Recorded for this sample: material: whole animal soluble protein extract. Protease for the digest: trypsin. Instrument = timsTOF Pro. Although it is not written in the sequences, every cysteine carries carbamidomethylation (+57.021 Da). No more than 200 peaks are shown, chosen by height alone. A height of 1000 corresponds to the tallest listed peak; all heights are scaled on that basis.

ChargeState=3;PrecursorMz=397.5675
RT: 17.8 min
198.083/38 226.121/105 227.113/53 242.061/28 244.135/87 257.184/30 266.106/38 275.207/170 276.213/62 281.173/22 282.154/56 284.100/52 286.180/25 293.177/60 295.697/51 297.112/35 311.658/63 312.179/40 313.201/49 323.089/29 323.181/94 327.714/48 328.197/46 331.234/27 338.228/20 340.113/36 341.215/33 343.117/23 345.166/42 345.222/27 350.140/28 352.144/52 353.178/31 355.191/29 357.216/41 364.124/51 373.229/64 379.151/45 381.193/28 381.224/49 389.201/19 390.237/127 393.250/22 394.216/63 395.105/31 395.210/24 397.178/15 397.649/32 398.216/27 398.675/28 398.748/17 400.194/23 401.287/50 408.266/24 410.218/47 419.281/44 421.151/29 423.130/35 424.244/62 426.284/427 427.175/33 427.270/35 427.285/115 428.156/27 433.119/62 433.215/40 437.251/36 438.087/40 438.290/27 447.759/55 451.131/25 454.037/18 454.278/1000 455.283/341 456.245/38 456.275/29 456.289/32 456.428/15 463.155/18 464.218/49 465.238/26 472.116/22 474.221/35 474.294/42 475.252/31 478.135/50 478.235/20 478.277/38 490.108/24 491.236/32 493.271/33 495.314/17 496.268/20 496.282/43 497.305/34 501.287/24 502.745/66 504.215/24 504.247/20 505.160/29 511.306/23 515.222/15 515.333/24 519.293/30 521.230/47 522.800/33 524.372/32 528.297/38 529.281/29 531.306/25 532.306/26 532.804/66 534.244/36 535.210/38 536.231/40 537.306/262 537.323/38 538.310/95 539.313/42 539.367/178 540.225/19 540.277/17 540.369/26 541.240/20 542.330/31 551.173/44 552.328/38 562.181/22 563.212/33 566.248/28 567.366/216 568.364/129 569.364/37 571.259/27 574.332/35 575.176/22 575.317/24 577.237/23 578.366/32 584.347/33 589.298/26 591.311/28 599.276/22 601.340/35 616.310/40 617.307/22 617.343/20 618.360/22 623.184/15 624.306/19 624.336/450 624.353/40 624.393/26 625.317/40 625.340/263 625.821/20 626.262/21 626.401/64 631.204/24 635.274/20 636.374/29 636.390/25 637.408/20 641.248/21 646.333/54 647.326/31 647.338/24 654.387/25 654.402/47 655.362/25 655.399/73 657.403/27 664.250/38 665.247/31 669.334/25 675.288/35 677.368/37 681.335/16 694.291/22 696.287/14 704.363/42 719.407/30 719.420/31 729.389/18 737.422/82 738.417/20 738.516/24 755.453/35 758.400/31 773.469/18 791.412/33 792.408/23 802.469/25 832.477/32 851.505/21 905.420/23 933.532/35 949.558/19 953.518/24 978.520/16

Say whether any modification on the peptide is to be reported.
No, nothing to report.

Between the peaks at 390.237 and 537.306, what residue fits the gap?
Spacing 147.069 -> phenylalanine (F), residue mass 147.068.

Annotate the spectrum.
[(275.207, "y2"), (390.237, "y3"), (537.306, "y4"), (624.336, "y5"), (737.422, "y6"), (552.328, "y9²⁺"), (454.278, "b4"), (567.366, "b5"), (654.402, "b6"), (522.800, "b9²⁺"), (519.293, "y4-H2O"), (719.407, "y6-H2O"), (227.113, "b2-NH3"), (323.181, "b3-H2O"), (437.251, "b4-NH3"), (636.390, "b6-H2O"), (313.201, "a3"), (426.284, "a4"), (539.367, "a5"), (626.401, "a6"), (478.235, "internal SFDK"), (276.213, "y2 M+1"), (427.285, "a4 M+1"), (455.283, "b4 M+1"), (456.289, "b4 M+2"), (538.310, "y4 M+1"), (539.313, "y4 M+2"), (540.369, "a5 M+1")]

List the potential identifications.
SRPLLSFDKK [0.99]

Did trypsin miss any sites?
1 (after K9).

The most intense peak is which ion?
m/z 454.278 is due to b4, that is, the first 4 residues (SRPL), charge 1+.

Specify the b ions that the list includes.
b4, b5, b6 and b9.